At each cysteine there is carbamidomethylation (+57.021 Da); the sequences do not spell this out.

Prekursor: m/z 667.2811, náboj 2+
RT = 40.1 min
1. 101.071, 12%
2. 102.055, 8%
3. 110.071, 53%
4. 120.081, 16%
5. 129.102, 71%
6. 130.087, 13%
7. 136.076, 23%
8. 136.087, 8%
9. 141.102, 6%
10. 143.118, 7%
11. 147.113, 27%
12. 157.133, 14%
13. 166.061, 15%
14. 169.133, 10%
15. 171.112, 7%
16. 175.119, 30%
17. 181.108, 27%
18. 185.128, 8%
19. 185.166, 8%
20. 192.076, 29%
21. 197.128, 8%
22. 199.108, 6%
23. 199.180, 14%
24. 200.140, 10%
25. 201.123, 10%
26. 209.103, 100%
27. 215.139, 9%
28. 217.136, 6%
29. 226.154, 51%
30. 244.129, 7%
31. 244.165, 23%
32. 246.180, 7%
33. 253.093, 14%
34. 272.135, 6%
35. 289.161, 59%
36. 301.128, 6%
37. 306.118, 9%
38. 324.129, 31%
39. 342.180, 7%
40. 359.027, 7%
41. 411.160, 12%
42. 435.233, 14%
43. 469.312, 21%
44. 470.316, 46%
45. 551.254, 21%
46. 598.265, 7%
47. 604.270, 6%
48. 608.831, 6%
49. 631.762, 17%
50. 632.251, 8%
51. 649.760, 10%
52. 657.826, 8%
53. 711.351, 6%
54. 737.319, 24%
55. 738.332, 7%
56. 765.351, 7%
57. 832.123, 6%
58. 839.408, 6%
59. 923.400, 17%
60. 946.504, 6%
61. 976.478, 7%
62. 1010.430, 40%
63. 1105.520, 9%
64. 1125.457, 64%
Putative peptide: AHDSWADFDNR (near certain)
Monoisotopic mass: 1332.5483 Da; Precursor mass error: -0.5 ppm; Intensity explained: 47%; Cleavages seen: 8 of 10; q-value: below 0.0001; Source protein: Chitinase (A0A7M7QHC3); Position in protein: 1030-1040; Taxon: Nasonia vitripennis; Order taken from the database: A6-D7, F8-D9
Assignments:
1. 101.071, 12% <?>
2. 102.055, 8% <?>
3. 110.071, 53% <H immonium>
4. 120.081, 16% <F immonium>
5. 129.102, 71% <?>
6. 130.087, 13% <?>
7. 136.076, 23% <?>
8. 136.087, 8% <?>
9. 141.102, 6% <?>
10. 143.118, 7% <?>
11. 147.113, 27% <?>
12. 157.133, 14% <?>
13. 166.061, 15% <?>
14. 169.133, 10% <?>
15. 171.112, 7% <?>
16. 175.119, 30% <y1>
17. 181.108, 27% <a2>
18. 185.128, 8% <?>
19. 185.166, 8% <?>
20. 192.076, 29% <?>
21. 197.128, 8% <?>
22. 199.108, 6% <?>
23. 199.180, 14% <?>
24. 200.140, 10% <?>
25. 201.123, 10% <?>
26. 209.103, 100% <b2>
27. 215.139, 9% <?>
28. 217.136, 6% <?>
29. 226.154, 51% <?>
30. 244.129, 7% <?>
31. 244.165, 23% <?>
32. 246.180, 7% <?>
33. 253.093, 14% <internal-HD>
34. 272.135, 6% <y2-NH3>
35. 289.161, 59% <y2>
36. 301.128, 6% <?>
37. 306.118, 9% <b3-H2O>
38. 324.129, 31% <b3>
39. 342.180, 7% <?>
40. 359.027, 7% <?>
41. 411.160, 12% <b4>
42. 435.233, 14% <?>
43. 469.312, 21% <?>
44. 470.316, 46% <?>
45. 551.254, 21% <y4>
46. 598.265, 7% <?>
47. 604.270, 6% <?>
48. 608.831, 6% <?>
49. 631.762, 17% <y10(2+)>
50. 632.251, 8% <?>
51. 649.760, 10% <?>
52. 657.826, 8% <?>
53. 711.351, 6% <?>
54. 737.319, 24% <y6>
55. 738.332, 7% <?>
56. 765.351, 7% <?>
57. 832.123, 6% <?>
58. 839.408, 6% <?>
59. 923.400, 17% <y7>
60. 946.504, 6% <?>
61. 976.478, 7% <?>
62. 1010.430, 40% <y8>
63. 1105.520, 9% <?>
64. 1125.457, 64% <y9>

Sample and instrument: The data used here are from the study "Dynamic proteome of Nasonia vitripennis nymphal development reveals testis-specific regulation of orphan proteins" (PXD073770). Sample source (organism): Nasonia vitripennis. Cleaved with trypsin. These spectra were measured on Q Exactive HF.